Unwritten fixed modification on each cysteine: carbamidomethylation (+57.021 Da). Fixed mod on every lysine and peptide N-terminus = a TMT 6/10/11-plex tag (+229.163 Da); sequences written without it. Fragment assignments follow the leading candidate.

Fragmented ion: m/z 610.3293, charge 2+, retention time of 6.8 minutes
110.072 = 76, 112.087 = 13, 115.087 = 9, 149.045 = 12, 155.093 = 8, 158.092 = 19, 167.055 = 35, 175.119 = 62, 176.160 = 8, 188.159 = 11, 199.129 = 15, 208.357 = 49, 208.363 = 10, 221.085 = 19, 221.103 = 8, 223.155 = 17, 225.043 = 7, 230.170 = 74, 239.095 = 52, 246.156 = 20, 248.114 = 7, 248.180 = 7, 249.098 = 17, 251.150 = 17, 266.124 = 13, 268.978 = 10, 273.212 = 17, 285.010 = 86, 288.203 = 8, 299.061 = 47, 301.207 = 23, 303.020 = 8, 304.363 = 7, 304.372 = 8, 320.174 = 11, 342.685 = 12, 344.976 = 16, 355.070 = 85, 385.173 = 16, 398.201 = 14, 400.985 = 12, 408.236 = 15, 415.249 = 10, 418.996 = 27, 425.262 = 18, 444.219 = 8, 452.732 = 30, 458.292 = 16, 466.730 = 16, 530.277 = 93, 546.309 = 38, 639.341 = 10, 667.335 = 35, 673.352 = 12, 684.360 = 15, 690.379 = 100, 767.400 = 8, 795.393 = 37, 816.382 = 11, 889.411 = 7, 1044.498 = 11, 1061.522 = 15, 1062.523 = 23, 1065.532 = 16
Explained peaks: y1+ = 175.119, y2+ = 288.203, y3+ = 425.262, y5+ = 690.379, b1+ = 301.207, b2+ = 415.249, b3+ = 530.277, b4+ = 667.335, b5+ = 795.393, b5++ = 398.201, b6++ = 466.730, y1-NH3+ = 158.092, y3-NH3+ = 408.236, y5-NH3+ = 673.352, a1+ = 273.212, a4+ = 639.341, a5+ = 767.400, H immonium = 110.072, R-NH3 immonium = 112.087, cleaved tag = 230.170
Call: ANDHQHIR
P(correct): 99%
Could also be: -
PTMs: only the fixed ones
Calculated mass: 1218.6421 Da
Precursor error: +1.6 ppm
Explained intensity: 43%
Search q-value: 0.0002
Source protein: Galactose-1-phosphate uridylyltransferase (GALT, P07902)
Residues: 26-33
Species: Homo sapiens
Observed mass: 1218.644 Da

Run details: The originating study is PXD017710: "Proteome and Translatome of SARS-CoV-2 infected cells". The specimen is from Homo sapiens. Recorded for this sample: run type: fraction series; material: cells; fraction: 1. Proteolysis was carried out with trypsin. Acquired on Q Exactive HF with HCD.